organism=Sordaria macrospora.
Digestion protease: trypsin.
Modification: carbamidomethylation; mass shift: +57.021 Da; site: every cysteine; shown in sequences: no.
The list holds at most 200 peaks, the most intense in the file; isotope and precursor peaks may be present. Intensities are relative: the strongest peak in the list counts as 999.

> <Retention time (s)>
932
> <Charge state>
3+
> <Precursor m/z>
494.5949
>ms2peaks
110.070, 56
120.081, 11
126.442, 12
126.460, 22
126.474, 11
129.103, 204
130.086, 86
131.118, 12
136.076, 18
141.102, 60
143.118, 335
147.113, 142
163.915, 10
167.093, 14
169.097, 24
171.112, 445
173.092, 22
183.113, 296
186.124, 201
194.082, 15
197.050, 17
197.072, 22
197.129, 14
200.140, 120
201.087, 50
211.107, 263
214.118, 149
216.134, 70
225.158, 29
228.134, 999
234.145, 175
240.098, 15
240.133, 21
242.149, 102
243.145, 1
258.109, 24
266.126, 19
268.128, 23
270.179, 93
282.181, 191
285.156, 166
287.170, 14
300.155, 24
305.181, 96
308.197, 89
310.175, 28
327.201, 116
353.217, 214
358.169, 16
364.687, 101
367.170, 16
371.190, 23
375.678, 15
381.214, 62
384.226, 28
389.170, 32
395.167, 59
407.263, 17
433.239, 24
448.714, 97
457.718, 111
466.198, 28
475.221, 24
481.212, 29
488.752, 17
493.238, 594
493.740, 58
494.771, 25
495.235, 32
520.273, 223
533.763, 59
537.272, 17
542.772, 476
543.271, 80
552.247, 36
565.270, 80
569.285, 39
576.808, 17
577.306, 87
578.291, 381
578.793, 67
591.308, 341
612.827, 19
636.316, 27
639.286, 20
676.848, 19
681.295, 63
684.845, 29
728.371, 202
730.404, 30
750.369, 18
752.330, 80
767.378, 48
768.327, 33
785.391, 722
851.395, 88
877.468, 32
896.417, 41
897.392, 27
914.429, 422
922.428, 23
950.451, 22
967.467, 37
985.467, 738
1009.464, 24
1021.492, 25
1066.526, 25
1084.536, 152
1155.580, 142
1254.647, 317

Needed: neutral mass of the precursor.
1480.763 Da, where the mass equals 3 times (m/z − 1.00728).

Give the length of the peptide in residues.
Length: 15 residues.

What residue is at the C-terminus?
Lysine, symbol K.

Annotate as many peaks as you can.
- Imm-H, 110.070
- y1-H2O, 129.103
- y1-NH3, 130.086
- VA-CO internal, 143.118
- y1, 147.113
- VA internal, 171.112
- AE-CO internal, 173.092
- NV-CO internal, 186.124
- a2, 200.140
- AE internal, 201.087
- b2-NH3, 211.107
- NV internal, 214.118
- y2-H2O, 216.134
- b2, 228.134
- y2, 234.145
- AEG-H2O internal, 240.098
- AVA internal, 242.149
- AEG internal, 258.109
- GHA internal, 266.126
- VAV internal, 270.179
- NVA internal, 285.156
- y3-H2O, 287.170
- VAE internal, 300.155
- y3, 305.181
- b3-NH3, 310.175
- b3, 327.201
- ASQA internal, 358.169
- y7++, 364.687
- AVAE internal, 371.190
- b4-NH3, 381.214
- NVAV internal, 384.226
- AEGH internal, 395.167
- y4, 433.239
- y9-H2O++, 448.714
- y9++, 457.718
- y5, 520.273
- y11-H2O++, 533.763
- y11++, 542.772
- y11++ 13C, 543.271
- y12-H2O++, 569.285
- y12++, 578.291
- y12++ 13C, 578.793
- y6, 591.308
- y14++, 684.845
- y7, 728.371
- y8-H2O, 767.378
- y8, 785.391
- y9-H2O, 896.417
- y9, 914.429
- y10-H2O, 967.467
- y10, 985.467
- y11-H2O, 1066.526
- y11, 1084.536
- y12, 1155.580
- y13, 1254.647

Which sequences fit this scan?
LNVAVAEGHASQASK (0.99)